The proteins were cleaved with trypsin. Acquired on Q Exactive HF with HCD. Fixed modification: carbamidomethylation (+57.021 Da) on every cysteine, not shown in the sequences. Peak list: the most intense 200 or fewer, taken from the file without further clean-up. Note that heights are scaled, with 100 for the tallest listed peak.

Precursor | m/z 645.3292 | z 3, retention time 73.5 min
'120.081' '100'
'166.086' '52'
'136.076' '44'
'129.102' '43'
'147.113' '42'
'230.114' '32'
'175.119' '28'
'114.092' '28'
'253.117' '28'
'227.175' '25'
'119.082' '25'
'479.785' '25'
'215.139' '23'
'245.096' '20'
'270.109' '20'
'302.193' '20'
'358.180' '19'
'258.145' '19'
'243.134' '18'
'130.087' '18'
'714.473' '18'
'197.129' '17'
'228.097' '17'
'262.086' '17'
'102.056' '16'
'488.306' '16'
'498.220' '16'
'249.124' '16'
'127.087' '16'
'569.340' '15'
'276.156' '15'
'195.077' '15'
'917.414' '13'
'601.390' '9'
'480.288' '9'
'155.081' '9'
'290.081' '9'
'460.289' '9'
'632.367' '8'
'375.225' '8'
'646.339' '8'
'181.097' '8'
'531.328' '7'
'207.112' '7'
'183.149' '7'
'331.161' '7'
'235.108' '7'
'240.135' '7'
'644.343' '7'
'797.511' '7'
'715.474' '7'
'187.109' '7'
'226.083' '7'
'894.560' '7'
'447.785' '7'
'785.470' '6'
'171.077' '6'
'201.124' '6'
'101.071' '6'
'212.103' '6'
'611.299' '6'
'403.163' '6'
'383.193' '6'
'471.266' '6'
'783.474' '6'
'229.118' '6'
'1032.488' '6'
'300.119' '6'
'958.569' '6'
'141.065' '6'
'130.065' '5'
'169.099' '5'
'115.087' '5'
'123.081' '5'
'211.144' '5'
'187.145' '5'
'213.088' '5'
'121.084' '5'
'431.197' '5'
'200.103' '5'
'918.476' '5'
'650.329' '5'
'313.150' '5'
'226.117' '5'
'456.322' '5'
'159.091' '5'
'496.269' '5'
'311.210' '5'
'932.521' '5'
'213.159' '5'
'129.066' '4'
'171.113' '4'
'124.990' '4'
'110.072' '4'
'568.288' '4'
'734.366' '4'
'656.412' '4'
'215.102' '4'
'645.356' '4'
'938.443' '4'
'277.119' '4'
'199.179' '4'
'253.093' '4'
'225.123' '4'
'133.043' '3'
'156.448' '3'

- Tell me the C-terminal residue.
  Lysine, written K.

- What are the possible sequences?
  * TQTCELENPM(ox)ILLVEK: 90%

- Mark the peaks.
  129.102 y1-H2O, 147.113 y1, 230.114 b2, 479.785 y8++, 258.145 y2-H2O, 130.087 y1-NH3, 714.473 y6, 102.056 immonium E, 488.306 y4, 276.156 y2, 601.390 y5, 480.288 y8++ isotope, 375.225 y3, 331.161 b3, 797.511 y7-CH4SO, 715.474 y6 isotope, 894.560 y8-CH4SO, 447.785 y8-CH4SO++, 101.071 immonium Q, 212.103 b2-H2O, 471.266 y8-NH3++, 958.569 y8, 213.088 b2-NH3, 313.150 b3-H2O, 133.043 immonium C(cam)

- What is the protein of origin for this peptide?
  Mitochondria-targeted chaperonin (CPN60_1, B7FQ72), residues 234 to 249.

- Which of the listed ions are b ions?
  b2 and b3.

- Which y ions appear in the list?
  y1, y2, y3, y4, y5, y6 and y8.

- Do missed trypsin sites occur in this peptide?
  The peptide contains none.